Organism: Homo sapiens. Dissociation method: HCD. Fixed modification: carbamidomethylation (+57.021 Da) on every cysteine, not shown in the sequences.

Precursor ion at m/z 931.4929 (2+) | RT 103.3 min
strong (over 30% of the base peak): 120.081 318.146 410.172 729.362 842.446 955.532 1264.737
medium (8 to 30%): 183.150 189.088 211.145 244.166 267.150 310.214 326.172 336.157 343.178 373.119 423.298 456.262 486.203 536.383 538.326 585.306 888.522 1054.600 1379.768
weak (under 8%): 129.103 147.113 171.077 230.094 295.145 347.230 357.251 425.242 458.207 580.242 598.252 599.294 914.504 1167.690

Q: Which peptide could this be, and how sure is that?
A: STFFDPIVLLPCDLPK
ID confidence: 99%

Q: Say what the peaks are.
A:
120.081,Imm-F
129.103,y1-H2O
147.113,y1
171.077,b2-H2O
183.150,internal PI-CO
189.088,b2
211.145,internal PI
244.166,y2
267.150,internal FF-CO
295.145,internal FF
310.214,internal PIV
318.146,b3-H2O
326.172,internal DPI
336.157,b3
357.251,y3
373.119,internal PCD
410.172,internal FFD
423.298,internal PIVL
425.242,internal DPIV
486.203,internal LPCD
536.383,internal PIVLL
580.242,b5-H2O
598.252,b5
729.362,y6
842.446,y7
955.532,y8
1054.600,y9
1167.690,y10
1264.737,y11
1379.768,y12

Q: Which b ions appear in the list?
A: b2, b3 and b5.

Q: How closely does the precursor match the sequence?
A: The theoretical value, m/z 931.4921, yields a relative error of +0.9 ppm.

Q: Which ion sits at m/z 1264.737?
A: Peak m/z 1264.737 -> y11: the last 11 residues (PIVLLPCDLPK), charge 1+.